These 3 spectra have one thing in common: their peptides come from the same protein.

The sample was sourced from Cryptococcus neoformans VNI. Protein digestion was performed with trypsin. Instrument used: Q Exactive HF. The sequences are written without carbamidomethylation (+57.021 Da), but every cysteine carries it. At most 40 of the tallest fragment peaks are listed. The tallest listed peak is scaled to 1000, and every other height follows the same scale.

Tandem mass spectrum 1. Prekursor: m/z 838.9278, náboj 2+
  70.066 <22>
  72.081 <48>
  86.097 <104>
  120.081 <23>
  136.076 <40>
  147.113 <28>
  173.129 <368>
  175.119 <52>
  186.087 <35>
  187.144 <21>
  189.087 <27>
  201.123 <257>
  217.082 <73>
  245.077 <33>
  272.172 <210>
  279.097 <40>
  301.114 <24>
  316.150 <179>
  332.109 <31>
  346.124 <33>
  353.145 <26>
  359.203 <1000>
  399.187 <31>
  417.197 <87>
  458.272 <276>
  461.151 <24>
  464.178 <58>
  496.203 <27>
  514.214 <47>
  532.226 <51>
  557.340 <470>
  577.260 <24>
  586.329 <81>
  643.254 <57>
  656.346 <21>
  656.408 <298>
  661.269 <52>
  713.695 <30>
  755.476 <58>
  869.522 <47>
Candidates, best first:
1) SLDTDEFNVVVVSPR (prob. 99%)
Assignments:
  70.066 <22> "P immonium"
  72.081 <48> "V immonium"
  86.097 <104> "L/I immonium"
  120.081 <23> "F immonium"
  136.076 <40> "unassigned"
  147.113 <28> "unassigned"
  173.129 <368> "a2"
  175.119 <52> "y1"
  186.087 <35> "unassigned"
  187.144 <21> "unassigned"
  189.087 <27> "int DT-CO"
  201.123 <257> "b2"
  217.082 <73> "int DT"
  245.077 <33> "int DE"
  272.172 <210> "y2"
  279.097 <40> "unassigned"
  301.114 <24> "unassigned"
  316.150 <179> "b3"
  332.109 <31> "int DTD"
  346.124 <33> "int TDE"
  353.145 <26> "unassigned"
  359.203 <1000> "y3"
  399.187 <31> "b4-H2O"
  417.197 <87> "b4"
  458.272 <276> "y4"
  461.151 <24> "int DTDE"
  464.178 <58> "unassigned"
  496.203 <27> "unassigned"
  514.214 <47> "b5-H2O"
  532.226 <51> "b5"
  557.340 <470> "y5"
  577.260 <24> "unassigned"
  586.329 <81> "unassigned"
  643.254 <57> "b6-H2O"
  656.346 <21> "unassigned"
  656.408 <298> "y6"
  661.269 <52> "b6"
  713.695 <30> "unassigned"
  755.476 <58> "y7"
  869.522 <47> "y8"

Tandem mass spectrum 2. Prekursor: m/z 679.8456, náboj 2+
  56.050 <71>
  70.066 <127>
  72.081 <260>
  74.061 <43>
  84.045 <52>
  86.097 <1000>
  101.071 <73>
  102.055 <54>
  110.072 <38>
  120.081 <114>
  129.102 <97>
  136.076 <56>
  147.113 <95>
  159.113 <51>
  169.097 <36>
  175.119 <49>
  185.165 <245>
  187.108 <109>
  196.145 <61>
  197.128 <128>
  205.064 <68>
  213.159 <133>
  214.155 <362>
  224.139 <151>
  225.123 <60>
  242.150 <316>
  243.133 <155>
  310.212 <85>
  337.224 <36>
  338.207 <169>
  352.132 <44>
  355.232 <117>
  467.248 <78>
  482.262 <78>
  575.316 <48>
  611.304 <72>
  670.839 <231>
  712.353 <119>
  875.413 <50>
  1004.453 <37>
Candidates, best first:
1) QLIEYTESTFK (prob. 99%)
Assignments:
  56.050 <71> "unassigned"
  70.066 <127> "unassigned"
  72.081 <260> "unassigned"
  74.061 <43> "T immonium"
  84.045 <52> "E-H2O immonium"
  86.097 <1000> "L/I immonium"
  101.071 <73> "a1"
  102.055 <54> "E immonium"
  110.072 <38> "unassigned"
  120.081 <114> "F immonium"
  129.102 <97> "y1-H2O"
  136.076 <56> "Y immonium"
  147.113 <95> "y1"
  159.113 <51> "unassigned"
  169.097 <36> "unassigned"
  175.119 <49> "unassigned"
  185.165 <245> "unassigned"
  187.108 <109> "unassigned"
  196.145 <61> "unassigned"
  197.128 <128> "unassigned"
  205.064 <68> "unassigned"
  213.159 <133> "unassigned"
  214.155 <362> "a2"
  224.139 <151> "b2-H2O"
  225.123 <60> "b2-NH3"
  242.150 <316> "b2"
  243.133 <155> "int IE"
  310.212 <85> "unassigned"
  337.224 <36> "b3-H2O"
  338.207 <169> "b3-NH3"
  352.132 <44> "unassigned"
  355.232 <117> "b3"
  467.248 <78> "b4-NH3"
  482.262 <78> "y4"
  575.316 <48> "unassigned"
  611.304 <72> "y5"
  670.839 <231> "prec-H2O^2"
  712.353 <119> "y6"
  875.413 <50> "y7"
  1004.453 <37> "y8"

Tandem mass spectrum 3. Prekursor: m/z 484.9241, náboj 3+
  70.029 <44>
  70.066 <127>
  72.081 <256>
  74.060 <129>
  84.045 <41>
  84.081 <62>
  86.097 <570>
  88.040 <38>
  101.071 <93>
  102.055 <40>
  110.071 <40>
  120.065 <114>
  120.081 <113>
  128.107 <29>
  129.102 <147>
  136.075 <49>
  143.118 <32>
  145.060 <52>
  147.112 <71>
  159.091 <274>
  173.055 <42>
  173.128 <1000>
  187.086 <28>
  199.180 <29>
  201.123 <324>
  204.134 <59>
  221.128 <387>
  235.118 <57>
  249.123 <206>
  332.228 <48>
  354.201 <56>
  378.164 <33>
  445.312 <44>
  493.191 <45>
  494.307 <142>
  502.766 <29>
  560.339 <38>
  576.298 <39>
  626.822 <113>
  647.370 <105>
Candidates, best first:
1) TVTFEDISDIKGK (prob. 99%)
Assignments:
  70.029 <44> "unassigned"
  70.066 <127> "unassigned"
  72.081 <256> "V immonium"
  74.060 <129> "y1^2"
  84.045 <41> "E-H2O immonium"
  84.081 <62> "K-NH3 immonium"
  86.097 <570> "L/I immonium"
  88.040 <38> "D immonium"
  101.071 <93> "unassigned"
  102.055 <40> "E immonium"
  110.071 <40> "unassigned"
  120.065 <114> "unassigned"
  120.081 <113> "F immonium"
  128.107 <29> "unassigned"
  129.102 <147> "y1-H2O"
  136.075 <49> "unassigned"
  143.118 <32> "unassigned"
  145.060 <52> "unassigned"
  147.112 <71> "y1"
  159.091 <274> "unassigned"
  173.055 <42> "unassigned"
  173.128 <1000> "a2"
  187.086 <28> "unassigned"
  199.180 <29> "unassigned"
  201.123 <324> "b2"
  204.134 <59> "y2"
  221.128 <387> "int TF-CO"
  235.118 <57> "unassigned"
  249.123 <206> "int TF"
  332.228 <48> "y3"
  354.201 <56> "unassigned"
  378.164 <33> "int TFE"
  445.312 <44> "y4"
  493.191 <45> "int TFED"
  494.307 <142> "unassigned"
  502.766 <29> "y9^2"
  560.339 <38> "y5"
  576.298 <39> "y10^2"
  626.822 <113> "y11^2"
  647.370 <105> "y6"

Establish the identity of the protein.
NADH:ubiquinone reductase (non-electrogenic) (CNAG_00788, J9VK13).

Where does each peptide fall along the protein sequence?
SLDTDEFNVVVVSPR (129-143), TVTFEDISDIKGK (196-208), QLIEYTESTFK (331-341).

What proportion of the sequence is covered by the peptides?
39 of 565 residues (7%).